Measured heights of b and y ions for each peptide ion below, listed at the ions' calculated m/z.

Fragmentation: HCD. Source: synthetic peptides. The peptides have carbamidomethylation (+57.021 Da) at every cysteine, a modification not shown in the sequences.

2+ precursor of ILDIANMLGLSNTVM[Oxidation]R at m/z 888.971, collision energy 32
175.12;11% y1,
227.18;20% b2,
322.15;8% y2,
342.20;100% b3,
421.22;4% y3,
455.29;7% b4,
522.27;5% y4,
636.31;10% y5,
640.37;8% b6,
723.35;39% y6,
771.41;17% b7,
836.43;14% y7,
884.49;2% b8,
893.45;84% y8,
1006.53;50% y9,
1137.58;22% y10,
1251.62;34% y11,
1322.66;32% y12,
1435.74;3% y13,
1550.77;7% y14

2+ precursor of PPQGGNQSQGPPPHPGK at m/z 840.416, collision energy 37
147.11;8% y1,
195.11;4% b2,
204.13;25% y2,
301.19;100% y3,
323.17;18% b3,
380.19;5% b4,
535.30;6% y5,
632.35;27% y6,
679.32;13% b7,
690.33;19% b14++,
729.40;22% y7,
766.35;7% b8,
786.43;16% y8,
791.89;38% y16++,
951.43;39% b10,
1001.52;6% y10,
1357.66;17% y14,
1379.65;17% b14

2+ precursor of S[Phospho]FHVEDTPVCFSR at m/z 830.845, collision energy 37
175.12;23% y1,
262.15;4% y2,
409.22;7% y3,
452.13;18% b3,
569.25;11% y4,
673.81;14% y11++,
765.37;46% y6,
866.42;81% y7,
981.45;39% y8,
1110.49;100% y9,
1209.56;97% y10

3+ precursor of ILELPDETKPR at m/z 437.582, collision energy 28
227.18;11% b2,
272.17;5% y2,
356.22;4% b3,
373.20;2% y6++,
400.27;2% y3,
421.72;100% y7++,
478.26;23% y8++,
501.31;5% y4,
542.79;17% y9++,
599.33;14% y10++,
630.36;5% y5,
745.38;6% y6,
842.44;31% y7,
955.52;2% y8

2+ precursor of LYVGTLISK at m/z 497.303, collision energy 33
147.11;7% y1,
234.14;24% y2,
277.15;50% b2,
347.23;21% y3,
376.22;2% b3,
460.31;7% y4,
534.29;2% b5,
561.36;6% y5,
618.38;61% y6,
647.38;1% b6,
717.45;100% y7,
880.51;22% y8

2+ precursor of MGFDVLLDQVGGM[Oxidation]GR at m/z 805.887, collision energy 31
175.12;4% y1,
189.07;20% b2,
232.14;11% y2,
336.14;18% b3,
379.18;4% y3,
436.20;13% y4,
451.16;75% b4,
493.22;66% y5,
550.23;26% b5,
592.29;28% y6,
638.32;2% y12++,
663.32;20% b6,
720.35;43% y7,
776.40;6% b7,
835.37;94% y8,
891.43;3% b8,
948.46;100% y9,
1019.49;4% b9,
1061.54;85% y10,
1160.61;14% y11,
1275.64;13% y12,
1479.73;2% y14

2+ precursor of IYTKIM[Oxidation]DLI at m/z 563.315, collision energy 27
132.10;33% y1,
245.19;7% y2,
277.15;38% b2,
378.20;5% b3,
441.23;25% b7++,
497.77;6% b8++,
506.30;7% b4,
507.25;3% y4,
619.38;6% b5,
620.33;3% y5,
748.43;10% y6,
766.42;9% b6,
849.48;100% y7,
881.44;69% b7,
994.53;32% b8,
1012.54;39% y8

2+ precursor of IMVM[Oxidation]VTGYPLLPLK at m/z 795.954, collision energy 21
147.11;4% y1,
245.13;21% b2,
260.20;1% y2,
344.20;14% b3,
357.25;100% y3,
470.33;8% y4,
491.24;28% b4,
590.30;36% b5,
624.36;19% y11++,
673.89;93% y12++,
680.47;49% y6,
691.35;18% b6,
739.41;10% y13++,
748.37;7% b7,
843.53;15% y7,
900.56;53% y8,
911.44;35% b8,
1001.60;77% y9,
1100.67;34% y10,
1121.57;9% b10,
1234.66;46% b11,
1247.71;28% y11,
1346.78;10% y12,
1444.79;1% b13

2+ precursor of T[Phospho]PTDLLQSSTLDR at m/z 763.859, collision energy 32
175.12;28% y1,
279.07;6% b2,
290.15;7% y2,
403.23;6% y3,
504.28;9% y4,
591.31;20% y5,
673.35;8% y12++,
678.34;71% y6,
806.40;100% y7,
919.48;83% y8,
1032.57;39% y9,
1147.60;48% y10,
1248.64;17% y11,
1345.70;8% y12

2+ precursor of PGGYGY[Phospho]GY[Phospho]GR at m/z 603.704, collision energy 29
155.08;100% b2,
175.12;12% y1,
212.10;40% b3,
232.14;5% y2,
375.17;26% b4,
416.62;7% y6++,
432.19;6% b5,
498.16;19% y7++,
526.67;4% y8++,
532.19;25% y4,
555.18;28% y9++,
675.22;11% b6,
775.22;20% y5,
832.24;96% y6,
995.31;28% y7,
1052.33;39% y8,
1109.35;90% y9

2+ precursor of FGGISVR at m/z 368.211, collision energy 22
175.12;4% y1,
205.10;28% b2,
262.12;13% b3,
274.19;2% y2,
361.22;36% y3,
375.20;2% b4,
474.30;8% y4,
531.32;59% y5,
588.35;100% y6